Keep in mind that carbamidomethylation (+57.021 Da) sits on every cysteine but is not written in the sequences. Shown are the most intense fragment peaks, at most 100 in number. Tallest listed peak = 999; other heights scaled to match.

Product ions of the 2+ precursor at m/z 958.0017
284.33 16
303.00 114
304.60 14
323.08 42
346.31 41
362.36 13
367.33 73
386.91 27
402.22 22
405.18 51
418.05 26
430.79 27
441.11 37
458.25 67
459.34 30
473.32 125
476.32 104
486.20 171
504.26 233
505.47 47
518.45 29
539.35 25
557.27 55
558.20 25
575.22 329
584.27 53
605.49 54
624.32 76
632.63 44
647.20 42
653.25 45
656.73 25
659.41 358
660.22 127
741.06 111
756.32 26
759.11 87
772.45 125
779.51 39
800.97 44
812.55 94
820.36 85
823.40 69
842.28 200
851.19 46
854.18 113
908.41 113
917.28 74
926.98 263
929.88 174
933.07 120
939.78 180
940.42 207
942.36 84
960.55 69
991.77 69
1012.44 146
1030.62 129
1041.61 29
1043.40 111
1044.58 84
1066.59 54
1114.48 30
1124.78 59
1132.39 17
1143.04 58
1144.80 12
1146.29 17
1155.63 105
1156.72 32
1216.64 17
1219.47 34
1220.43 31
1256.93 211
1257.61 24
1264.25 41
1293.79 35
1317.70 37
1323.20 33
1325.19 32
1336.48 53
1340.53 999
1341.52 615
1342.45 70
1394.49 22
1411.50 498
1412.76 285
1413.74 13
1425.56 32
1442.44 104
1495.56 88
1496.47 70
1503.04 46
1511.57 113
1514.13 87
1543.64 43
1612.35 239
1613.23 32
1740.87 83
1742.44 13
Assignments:
| m/z | ion |
|---|---|
| 303.00 | y3+ |
| 402.22 | y4+ |
| 473.32 | y5+ |
| 659.41 | y7+ |
| 772.45 | y8+ |
| 1043.40 | y11+ |
| 1340.53 | y14+ |
| 1411.50 | y15+ |
| 820.36 | y17++ |
| 405.18 | b3+ |
| 504.26 | b4+ |
| 575.22 | b5+ |
| 759.11 | b7+ |
| 1030.62 | b10+ |
| 1740.87 | b18+ |
| 584.27 | y6-H2O+ |
| 486.20 | b4-H2O+ |
| 557.27 | b5-H2O+ |
| 942.36 | b9-NH3+ |
| 1012.44 | b10-H2O+ |
| 1425.56 | b14-NH3+ |
| 476.32 | a4+ |
| 660.22 | y7+ M+1 |
| 1044.58 | y11+ M+1 |
| 1341.52 | y14+ M+1 |
Suggested sequence: [Acetyl]-M[Oxidation]SQVAPSLSALIGEAVGAR [90%]
Mods: acetylation on the N-terminus and oxidation on M1 | Chemical formula: C81H139N23O28S | Organism: Homo sapiens | Neutral mass: 1913.989 Da

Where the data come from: Organism(s): Homo sapiens. Sample conditions: strain: MCF-7; material: cells; extract: immunoprecipitate, in-gel trypsin digest. The proteins underwent trypsin digestion. Fragment masses are of low resolution, good to about 0.5 m/z.